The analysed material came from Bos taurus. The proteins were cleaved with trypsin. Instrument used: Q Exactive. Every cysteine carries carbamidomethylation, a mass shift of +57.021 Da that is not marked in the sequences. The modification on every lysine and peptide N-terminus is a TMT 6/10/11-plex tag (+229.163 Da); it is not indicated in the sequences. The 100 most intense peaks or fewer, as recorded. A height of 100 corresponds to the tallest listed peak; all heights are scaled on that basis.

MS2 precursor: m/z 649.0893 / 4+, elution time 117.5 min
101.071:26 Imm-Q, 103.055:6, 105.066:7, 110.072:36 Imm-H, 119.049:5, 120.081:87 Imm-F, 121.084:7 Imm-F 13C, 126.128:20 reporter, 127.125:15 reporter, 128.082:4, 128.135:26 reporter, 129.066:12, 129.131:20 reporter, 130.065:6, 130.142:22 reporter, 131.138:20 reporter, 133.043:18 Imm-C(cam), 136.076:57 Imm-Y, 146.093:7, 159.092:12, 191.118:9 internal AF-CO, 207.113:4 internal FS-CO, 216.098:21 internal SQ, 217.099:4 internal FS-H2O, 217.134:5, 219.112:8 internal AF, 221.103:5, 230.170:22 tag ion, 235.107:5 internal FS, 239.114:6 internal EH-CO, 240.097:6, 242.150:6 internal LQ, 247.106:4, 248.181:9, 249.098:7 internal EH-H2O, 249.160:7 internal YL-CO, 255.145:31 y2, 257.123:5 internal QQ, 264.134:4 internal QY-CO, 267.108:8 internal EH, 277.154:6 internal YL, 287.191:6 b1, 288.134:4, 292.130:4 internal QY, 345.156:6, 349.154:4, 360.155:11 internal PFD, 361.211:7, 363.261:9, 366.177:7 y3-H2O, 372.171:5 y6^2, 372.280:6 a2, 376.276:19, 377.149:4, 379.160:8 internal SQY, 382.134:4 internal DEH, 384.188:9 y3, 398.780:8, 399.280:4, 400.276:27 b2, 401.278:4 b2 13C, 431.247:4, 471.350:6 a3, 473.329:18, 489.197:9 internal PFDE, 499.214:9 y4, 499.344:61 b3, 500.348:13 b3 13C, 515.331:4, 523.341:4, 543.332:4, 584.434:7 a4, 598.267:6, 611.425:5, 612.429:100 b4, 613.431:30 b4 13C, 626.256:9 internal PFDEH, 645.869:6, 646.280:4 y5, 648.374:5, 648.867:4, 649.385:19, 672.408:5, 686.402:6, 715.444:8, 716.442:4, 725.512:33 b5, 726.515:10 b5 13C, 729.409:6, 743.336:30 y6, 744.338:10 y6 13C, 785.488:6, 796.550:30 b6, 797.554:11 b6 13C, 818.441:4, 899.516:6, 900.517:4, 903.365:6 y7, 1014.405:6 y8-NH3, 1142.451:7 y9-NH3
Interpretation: GLVLIAFSQYLQQCPFDEHV
P(correct): 99%
Modified residues: only the fixed ones
Molecular formula: C117[13C]4H182N27[15N]O33S
Monoisotopic mass: 2592.3249 Da
From protein: Albumin (ALB, P02769)
Location: 45-64
Taxon: Bos taurus
Precursor neutral mass: 2592.328 Da
Order not shown by the fragments: F7-Q13, H19-V20